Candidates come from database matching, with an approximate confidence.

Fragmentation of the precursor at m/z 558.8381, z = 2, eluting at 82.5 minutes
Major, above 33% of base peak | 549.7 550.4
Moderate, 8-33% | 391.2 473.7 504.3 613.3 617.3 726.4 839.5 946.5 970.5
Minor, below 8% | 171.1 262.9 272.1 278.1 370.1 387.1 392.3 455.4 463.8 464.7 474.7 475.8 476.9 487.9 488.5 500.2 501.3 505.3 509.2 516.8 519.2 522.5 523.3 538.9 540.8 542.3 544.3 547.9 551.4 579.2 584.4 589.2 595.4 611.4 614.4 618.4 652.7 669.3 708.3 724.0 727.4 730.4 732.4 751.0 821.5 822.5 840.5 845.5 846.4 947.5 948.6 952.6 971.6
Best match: GLTDLLLIMK
Probability: 99%
Mods: none | Calculated mass: 1115.6624 Da | Mass error: -0.7 ppm | Precursor neutral mass: 1115.662 Da | Stretches of unproven order: G1-L2
Labelled peaks:
b_2	171.1
y_2	278.1
b_4-NH3	370.1
y_3	391.2
y_3 M+1	392.3
y_8 2+	473.7
b_5	500.2
y_4	504.3
y_4 M+1	505.3
precursor-H2O 2+	549.7
b_6-H2O	595.4
b_6	613.3
b_6 M+1	614.4
y_5	617.3
y_5 M+1	618.4
b_7-H2O	708.3
b_7	726.4
b_7 M+1	727.4
y_6	730.4
b_8	839.5
b_8 M+1	840.5
y_7	845.5
y_7 M+1	846.4
y_8	946.5
y_8 M+1	947.5
b_9	970.5
b_9 M+1	971.6

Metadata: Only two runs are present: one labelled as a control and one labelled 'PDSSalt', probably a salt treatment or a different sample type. Protease used: trypsin. Fragmentation: CID. Expect fragment mass errors of up to 0.5 m/z.